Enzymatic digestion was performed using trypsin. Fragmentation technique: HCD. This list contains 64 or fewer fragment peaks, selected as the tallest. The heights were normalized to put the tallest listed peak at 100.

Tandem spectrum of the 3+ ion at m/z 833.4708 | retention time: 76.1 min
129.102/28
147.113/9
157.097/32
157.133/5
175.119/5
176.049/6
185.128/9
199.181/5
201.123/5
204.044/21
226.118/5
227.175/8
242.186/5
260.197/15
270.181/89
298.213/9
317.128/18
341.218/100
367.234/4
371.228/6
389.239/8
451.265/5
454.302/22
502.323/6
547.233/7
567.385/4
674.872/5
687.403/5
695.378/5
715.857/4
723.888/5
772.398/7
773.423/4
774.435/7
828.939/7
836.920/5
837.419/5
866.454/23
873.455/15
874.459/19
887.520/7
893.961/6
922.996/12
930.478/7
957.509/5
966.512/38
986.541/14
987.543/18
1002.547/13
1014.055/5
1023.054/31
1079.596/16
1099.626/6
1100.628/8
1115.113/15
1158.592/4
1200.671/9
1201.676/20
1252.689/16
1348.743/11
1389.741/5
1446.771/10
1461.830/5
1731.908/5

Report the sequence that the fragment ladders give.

Converting the precursor at m/z 833.4708 (3+) to neutral mass gives 2497.391 Da.

y series, read from the C-terminus, beginning at water plus a proton (19.018):
y1 147.113: +128.095 = K
y2 260.197: +113.084 = L/I
y3 389.239: +129.042 = E
y4 502.323: +113.084 = L/I
y6 687.403: +185.080 = a gap (could be A + N, or G + Q, in either order)
y7 774.435: +87.032 = S
y8 887.520: +113.085 = L/I
y9 1002.547: +115.027 = D
y11 1252.689: +250.142 = a gap (could be H + L/I, in either order)
y12 1389.741: +137.052 = H
y13 1446.771: +57.030 = G
y ion 1731.908: +285.137 = a gap (could be E + R, or V + W, in either order)
Remainder from the last y ion to MH+: 766.49 = a stretch that the mass alone does not identify

b-ion series, N-terminus onward, starting at 1.007 (a proton):
b ion 157.097: +156.090 = a gap (could be R, or G + V, in either order)
b ion 270.181: +113.084 = L/I
b ion 341.218: +71.037 = A
b ion 454.302: +113.084 = L/I
b ion 567.385: +113.083 = L/I

Joining the ladders at b 567.385 and y 1731.908: 200.11 = a gap (could be L/I + S, or T + V, in either order)

These singly charged ions give only part of the sequence: <gap 156.090>LALL<gap 200.11><gap 285.137>GH<gap 250.142>DLS<gap 185.080>LELK. I and L are not distinguished.

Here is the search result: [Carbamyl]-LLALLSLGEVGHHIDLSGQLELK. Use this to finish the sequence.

[Carbamyl]-L weighs 156.090, for the gap of 156.090.
SL weighs 200.116, for the gap of 200.11.
GEV weighs 285.132, for the gap of 285.137.
HI weighs 250.143, for the gap of 250.142.
GQ weighs 185.080, for the gap of 185.080.
Calculated mass 2497.390 Da; observed 2497.391 Da.

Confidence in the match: secure
Fragment ions:
| m/z | ion |
|---|---|
| 129.102 | a1 |
| 147.113 | y1 |
| 157.097 | b1 |
| 157.133 | internal LA-28 |
| 185.128 | internal LA |
| 199.181 | internal LL-28 |
| 201.123 | internal LS |
| 227.175 | internal LL |
| 242.186 | a2 |
| 260.197 | y2 |
| 270.181 | b2 |
| 298.213 | internal LAL |
| 341.218 | b3 |
| 371.228 | y3-18 |
| 389.239 | y3 |
| 454.302 | b4 |
| 502.323 | y4 |
| 567.385 | b5 |
| 687.403 | y6 |
| 695.378 | y12^2+ |
| 723.888 | y13^2+ |
| 773.423 | y14^2+ |
| 774.435 | y7 |
| 828.939 | y15-18^2+ |
| 866.454 | y16^2+ |
| 887.520 | y8 |
| 922.996 | y17^2+ |
| 957.509 | y18-18^2+ |
| 966.512 | y18^2+ |
| 1002.547 | y9 |
| 1014.055 | y19-18^2+ |
| 1023.054 | y19^2+ |
| 1079.596 | y20^2+ |
| 1115.113 | y21^2+ |
| 1252.689 | y11 |
| 1389.741 | y12 |
| 1446.771 | y13 |
| 1731.908 | y16 |